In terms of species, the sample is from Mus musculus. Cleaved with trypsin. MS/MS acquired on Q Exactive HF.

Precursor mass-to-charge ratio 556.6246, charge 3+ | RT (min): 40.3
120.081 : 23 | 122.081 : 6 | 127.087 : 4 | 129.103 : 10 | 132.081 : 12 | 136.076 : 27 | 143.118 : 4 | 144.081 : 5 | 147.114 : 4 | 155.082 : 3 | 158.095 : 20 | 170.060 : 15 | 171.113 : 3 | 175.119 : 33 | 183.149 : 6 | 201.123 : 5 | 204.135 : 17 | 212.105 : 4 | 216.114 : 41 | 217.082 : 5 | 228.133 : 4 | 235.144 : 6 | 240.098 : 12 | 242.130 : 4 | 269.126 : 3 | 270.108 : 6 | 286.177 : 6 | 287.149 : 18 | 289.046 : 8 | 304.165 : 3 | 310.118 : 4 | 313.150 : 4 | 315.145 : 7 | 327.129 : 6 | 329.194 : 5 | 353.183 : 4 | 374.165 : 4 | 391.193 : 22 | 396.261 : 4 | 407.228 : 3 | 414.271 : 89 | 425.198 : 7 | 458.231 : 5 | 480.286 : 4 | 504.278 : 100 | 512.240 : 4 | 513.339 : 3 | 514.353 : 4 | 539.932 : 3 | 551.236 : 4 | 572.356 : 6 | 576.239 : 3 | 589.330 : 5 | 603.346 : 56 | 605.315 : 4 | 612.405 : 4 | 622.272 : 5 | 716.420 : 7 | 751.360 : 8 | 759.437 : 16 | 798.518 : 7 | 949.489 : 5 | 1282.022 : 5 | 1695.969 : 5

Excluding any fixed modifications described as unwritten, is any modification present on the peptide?
No reportable modification.

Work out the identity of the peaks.
y1: 175.119
y2: 304.165
y3: 391.193
y4: 504.278
y5: 603.346
b2: 155.082
b3: 212.105
b4: 327.129
y1-NH3: 158.095
y3-NH3: 374.165
y7-NH3^2: 407.228
a2: 127.087
int. PGD: 270.108
int. PTN: 313.150

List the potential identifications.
{"GPGDLEAPTNLVISER": "99%"}